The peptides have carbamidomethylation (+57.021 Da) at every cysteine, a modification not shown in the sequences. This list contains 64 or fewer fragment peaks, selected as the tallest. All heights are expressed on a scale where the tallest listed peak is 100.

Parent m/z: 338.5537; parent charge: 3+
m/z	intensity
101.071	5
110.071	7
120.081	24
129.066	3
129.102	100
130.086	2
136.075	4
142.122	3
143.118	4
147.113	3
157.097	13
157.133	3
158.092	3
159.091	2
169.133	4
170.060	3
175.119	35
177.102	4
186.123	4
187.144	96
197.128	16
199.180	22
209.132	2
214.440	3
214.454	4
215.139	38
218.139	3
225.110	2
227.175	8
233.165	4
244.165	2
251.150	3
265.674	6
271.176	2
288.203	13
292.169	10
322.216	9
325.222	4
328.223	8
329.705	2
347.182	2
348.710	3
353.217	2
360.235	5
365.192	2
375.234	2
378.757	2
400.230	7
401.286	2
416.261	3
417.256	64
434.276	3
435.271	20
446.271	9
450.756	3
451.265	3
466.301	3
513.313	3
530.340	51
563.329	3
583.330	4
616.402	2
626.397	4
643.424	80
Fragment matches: {"175.119": "y1 +R", "360.235": "y3 +GK", "417.256": "y4 +G", "209.132": "y4(2+)", "530.340": "y5 +I", "265.674": "y5(2+)", "643.424": "y6 +L", "322.216": "y6(2+)", "378.757": "y7(2+) +I", "157.097": "b2 +GV", "158.092": "y1-NH3", "400.230": "y4-NH3", "513.313": "y5-NH3", "626.397": "y6-NH3", "353.217": "b4-H2O", "466.301": "b5-H2O", "129.102": "a2", "186.123": "int GK", "187.144": "int TI-CO", "197.128": "int TI-H2O", "199.180": "int IL-CO", "215.139": "int TI", "227.175": "int IL", "328.223": "int TIL"}
Assignment: GVTILIGGKR (0.99)
Mods: none
Formula: C45H84N14O12
Precursor mass error: -0.0 ppm
Share of listed intensity explained: 76%
Bonds covered: 7 of 9
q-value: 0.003
Neutral mass: 1012.639 Da
Residues whose order the peaks leave open: G1-V2, G8-K9

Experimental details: Conditions of this sample: organism: microbial mat metagenome (Epsilon- and Gammaproteobacteria); material: filamentous microbial biofilm; setting: shallow-water marine gas vent, about 3 m depth; extract: total protein, Laemmli buffer and urea, in-gel trypsin digest; method: label-free nanoLC-MS/MS, C18, Q Exactive HF, data-dependent acquisition. Proteins were proteolysed with trypsin.